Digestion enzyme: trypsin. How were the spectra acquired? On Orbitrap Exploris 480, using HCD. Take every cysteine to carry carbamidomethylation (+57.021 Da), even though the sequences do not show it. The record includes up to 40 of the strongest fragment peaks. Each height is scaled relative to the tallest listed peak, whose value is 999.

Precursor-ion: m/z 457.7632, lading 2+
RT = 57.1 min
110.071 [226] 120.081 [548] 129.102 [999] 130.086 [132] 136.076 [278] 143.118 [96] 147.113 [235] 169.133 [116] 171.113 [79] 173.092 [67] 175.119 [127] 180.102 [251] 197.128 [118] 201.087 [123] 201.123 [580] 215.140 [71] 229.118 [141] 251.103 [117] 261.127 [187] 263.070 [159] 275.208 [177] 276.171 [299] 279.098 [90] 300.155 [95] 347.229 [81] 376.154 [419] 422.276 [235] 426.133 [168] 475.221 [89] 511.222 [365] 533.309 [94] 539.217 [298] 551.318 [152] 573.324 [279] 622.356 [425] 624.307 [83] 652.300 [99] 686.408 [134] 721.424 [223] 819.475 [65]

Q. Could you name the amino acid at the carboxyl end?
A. Lysine, written K.

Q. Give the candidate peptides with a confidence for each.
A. DILPESLK
Confidence: highly likely

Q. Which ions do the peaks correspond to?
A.
mz,ion
129.10,y1-H2O+
130.09,y1-NH3+
147.11,y1+
201.12,a2+
229.12,b2+
347.23,y3+
573.32,y5+
686.41,y6+
Likely interfering peptide: LM[Oxidation]DYIVAEFKK, 3+, precursor 458.24. Ions: b2+ 261.13, y2+ 275.21, b3+ 376.15, y3+ 422.28, b4+ 539.22, y4+ 551.32, y5+ 622.36, b5+ 652.30, y6+ 721.42